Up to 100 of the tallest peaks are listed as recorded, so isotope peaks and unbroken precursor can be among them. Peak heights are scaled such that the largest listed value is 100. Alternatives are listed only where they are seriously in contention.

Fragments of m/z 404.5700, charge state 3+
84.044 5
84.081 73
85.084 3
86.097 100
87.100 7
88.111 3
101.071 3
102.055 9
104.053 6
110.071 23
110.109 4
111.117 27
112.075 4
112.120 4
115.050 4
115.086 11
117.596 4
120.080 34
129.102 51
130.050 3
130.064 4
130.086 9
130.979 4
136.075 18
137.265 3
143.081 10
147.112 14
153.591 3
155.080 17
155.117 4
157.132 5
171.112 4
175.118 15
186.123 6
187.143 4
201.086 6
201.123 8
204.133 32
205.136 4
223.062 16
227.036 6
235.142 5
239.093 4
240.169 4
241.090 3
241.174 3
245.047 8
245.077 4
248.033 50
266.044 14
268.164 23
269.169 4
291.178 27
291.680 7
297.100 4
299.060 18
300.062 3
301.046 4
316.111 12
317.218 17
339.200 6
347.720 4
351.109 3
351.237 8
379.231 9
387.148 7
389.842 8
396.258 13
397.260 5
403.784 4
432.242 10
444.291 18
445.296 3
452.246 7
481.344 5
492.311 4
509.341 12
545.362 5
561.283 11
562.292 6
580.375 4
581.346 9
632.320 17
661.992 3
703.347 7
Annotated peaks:
mz,ion
147.112,y1+ +K
204.133,y2+ +G
317.218,y3+ +I
432.242,y4+ +D
561.283,y5+ +E
632.320,y6+ +A
396.258,b4+
509.341,b5+ +I
580.375,b6+ +A
129.102,y1-H2O+
130.086,y1-NH3+
186.123,y2-H2O+
379.231,b4-NH3+
492.311,b5-NH3+
481.344,a5+
268.164,LPG internal
316.111,AED internal
339.200,PGIA internal
387.148,AAED internal
84.044,imm. E-H2O
84.081,imm. K-NH3
86.097,imm. L/I
102.055,imm. E
85.084,imm. K-NH3 iso1
87.100,imm. L/I iso1
205.136,y2+ iso1
269.169,LPG internal iso1
397.260,b4+ iso1
562.292,y5+ iso1
Ranked matches:
1. KLPGIAAEDIGK, high
Modifications: none | Chemical formula: C54H94N14O17 | Theoretical neutral mass: 1210.6921 Da | Precursor error: -3.3 ppm | Share of listed intensity explained: 49% | Bonds covered: 8 of 11 | Source protein: NmrA-like family domain-containing protein 1 (NMRAL, A0A0K2GHQ7) | Position in protein: 196-207 | Order not shown by the fragments: K1-G4

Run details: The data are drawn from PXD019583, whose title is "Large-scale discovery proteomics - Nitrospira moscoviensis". The biological material was derived from Nitrospira moscoviensis. The sample: run type: fraction series; strain: M-1; genome: NZ_CP011801.1; material: cells; medium: NOB mineral salts medium with nitrite; setting: membrane bioreactor, steady state; extract: soluble protein fraction, high pH reversed-phase fractionated; fraction: high pH fraction 4. The digest was prepared with trypsin. Acquired on Q Exactive.